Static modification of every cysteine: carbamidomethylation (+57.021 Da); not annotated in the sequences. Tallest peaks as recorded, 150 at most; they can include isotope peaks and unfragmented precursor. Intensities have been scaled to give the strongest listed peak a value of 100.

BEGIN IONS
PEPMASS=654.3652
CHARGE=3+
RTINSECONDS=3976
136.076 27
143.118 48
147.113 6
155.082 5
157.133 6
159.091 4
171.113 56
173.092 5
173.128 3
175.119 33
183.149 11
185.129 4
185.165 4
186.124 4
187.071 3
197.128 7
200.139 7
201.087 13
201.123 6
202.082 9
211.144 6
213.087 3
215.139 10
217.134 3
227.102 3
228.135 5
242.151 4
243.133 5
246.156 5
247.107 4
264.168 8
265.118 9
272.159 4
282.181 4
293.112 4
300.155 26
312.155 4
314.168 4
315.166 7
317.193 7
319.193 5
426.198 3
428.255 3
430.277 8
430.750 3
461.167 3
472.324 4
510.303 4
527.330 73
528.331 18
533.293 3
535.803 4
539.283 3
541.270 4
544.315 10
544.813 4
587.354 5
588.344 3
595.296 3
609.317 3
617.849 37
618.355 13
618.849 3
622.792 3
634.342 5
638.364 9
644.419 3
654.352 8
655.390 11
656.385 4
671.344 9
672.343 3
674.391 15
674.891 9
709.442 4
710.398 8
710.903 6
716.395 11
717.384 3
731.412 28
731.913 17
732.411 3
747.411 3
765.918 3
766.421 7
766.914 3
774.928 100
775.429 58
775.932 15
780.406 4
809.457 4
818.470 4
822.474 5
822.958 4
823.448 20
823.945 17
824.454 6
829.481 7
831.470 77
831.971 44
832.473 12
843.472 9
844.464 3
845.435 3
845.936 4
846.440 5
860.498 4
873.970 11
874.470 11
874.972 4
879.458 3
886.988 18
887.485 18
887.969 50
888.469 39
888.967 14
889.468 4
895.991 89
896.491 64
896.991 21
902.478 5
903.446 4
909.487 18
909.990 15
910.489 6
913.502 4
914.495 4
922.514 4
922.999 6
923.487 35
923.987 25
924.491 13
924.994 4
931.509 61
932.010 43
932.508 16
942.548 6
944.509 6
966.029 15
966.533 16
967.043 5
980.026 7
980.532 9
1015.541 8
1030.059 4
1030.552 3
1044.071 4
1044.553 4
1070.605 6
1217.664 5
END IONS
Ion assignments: 175.119 [y1], 644.419 [y5], 860.498 [y7], 430.750 [y7^2], 544.315 [y9^2], 617.849 [y10^2], 674.391 [y11^2], 731.412 [y12^2], 774.928 [y13^2], 831.470 [y14^2], 895.991 [y15^2], 931.509 [y16^2], 171.113 [b2], 300.155 [b3], 843.472 [y7-NH3], 535.803 [y9-NH3^2], 1217.664 [y10-NH3], 765.918 [y13-H2O^2], 766.421 [y13-NH3^2], 822.958 [y14-NH3^2], 886.988 [y15-H2O^2], 922.999 [y16-NH3^2], 143.118 [a2], 272.159 [a3], 173.092 [int(AE-CO)], 173.128 [int(LS-CO)], 197.128 [int(TI-H2O)], 200.139 [int(NL-CO)], 201.087 [int(AE)], 201.123 [int(LS)], 202.082 [int(SN)], 215.139 [int(TI)], 228.135 [int(NL)], 243.133 [int(EL)], 315.166 [int(LSN)], 544.813 [y9^2 isotope], 618.355 [y10^2 isotope], 674.891 [y11^2 isotope], 731.913 [y12^2 isotope], 732.411 [y12^2 2nd isotope], 775.429 [y13^2 isotope], 775.932 [y13^2 2nd isotope], 831.971 [y14^2 isotope], 832.473 [y14^2 2nd isotope], 887.485 [y15-H2O^2 isotope], 896.491 [y15^2 isotope], 896.991 [y15^2 2nd isotope], 932.010 [y16^2 isotope], 932.508 [y16^2 2nd isotope]
Putative peptide: VAELSNLFQVSEVTIRR - firm
Mods: none | Calculated monoisotopic mass: 1960.0742 Da | Precursor neutral mass: 1960.074 Da | Residues whose order the peaks leave open: Q9-V10, S11-E12, V13-R16

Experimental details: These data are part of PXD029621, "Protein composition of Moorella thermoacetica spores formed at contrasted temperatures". Organism of origin: Moorella thermoacetica ATCC 39073. Recorded for this sample: strain: ATCC 39073; material: spores; treatment: sporulation at 55 °C; medium: meat liver agar; extract: total spore protein extract. The proteins were cleaved with trypsin. Instrument used: Exactive Plus. Fragmentation used: HCD.